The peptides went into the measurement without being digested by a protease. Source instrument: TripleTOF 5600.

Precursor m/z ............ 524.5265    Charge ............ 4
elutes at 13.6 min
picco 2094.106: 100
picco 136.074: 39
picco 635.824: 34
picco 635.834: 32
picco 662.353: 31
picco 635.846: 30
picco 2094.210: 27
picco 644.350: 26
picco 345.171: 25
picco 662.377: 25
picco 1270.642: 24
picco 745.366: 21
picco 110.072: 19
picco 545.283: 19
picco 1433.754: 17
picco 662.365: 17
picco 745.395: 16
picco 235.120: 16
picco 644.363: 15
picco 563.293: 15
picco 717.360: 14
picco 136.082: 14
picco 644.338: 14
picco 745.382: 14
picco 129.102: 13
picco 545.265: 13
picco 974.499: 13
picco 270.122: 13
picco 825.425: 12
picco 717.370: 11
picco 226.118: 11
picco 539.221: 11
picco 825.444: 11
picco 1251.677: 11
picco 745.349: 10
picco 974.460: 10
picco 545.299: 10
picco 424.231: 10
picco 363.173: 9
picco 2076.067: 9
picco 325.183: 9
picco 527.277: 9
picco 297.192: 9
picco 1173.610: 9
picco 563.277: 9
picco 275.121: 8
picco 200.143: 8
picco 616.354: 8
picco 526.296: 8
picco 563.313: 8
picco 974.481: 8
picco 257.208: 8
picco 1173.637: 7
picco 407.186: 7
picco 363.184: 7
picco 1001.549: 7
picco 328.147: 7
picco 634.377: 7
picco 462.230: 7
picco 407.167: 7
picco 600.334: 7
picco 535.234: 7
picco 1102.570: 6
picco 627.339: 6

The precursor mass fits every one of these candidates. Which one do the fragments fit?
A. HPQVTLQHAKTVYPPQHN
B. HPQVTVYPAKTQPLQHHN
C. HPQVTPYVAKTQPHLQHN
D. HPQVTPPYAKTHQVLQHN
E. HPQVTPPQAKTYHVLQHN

Option B: HPQVTVYPAKTQPLQHHN. b and y ions matched in the spectrum: 6 for A, 19 for B, 10 for C, 6 for D and 6 for E.

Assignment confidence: very strong, 99%
Peak identities: 110.072 H immonium | 136.074 Y immonium | 235.120 b2 | 270.122 y2 | 297.192 PAK internal | 325.183 PQV internal | 345.171 b3-H2O | 363.173 b3 | 407.186 y3 | 424.231 y11+++ | 462.230 b4 | 526.296 PAKTQ internal | 535.234 y4 | 545.283 y14+++ | 563.293 b5 | 627.339 y11-NH3++ | 635.834 y11++ | 644.350 b6-H2O | 662.365 b6 | 717.370 y12++ | 745.366 y6 | 825.425 b7 | 974.481 y8 | 1102.570 y9 | 1173.610 y10 | 1270.642 y11 | 1433.754 y12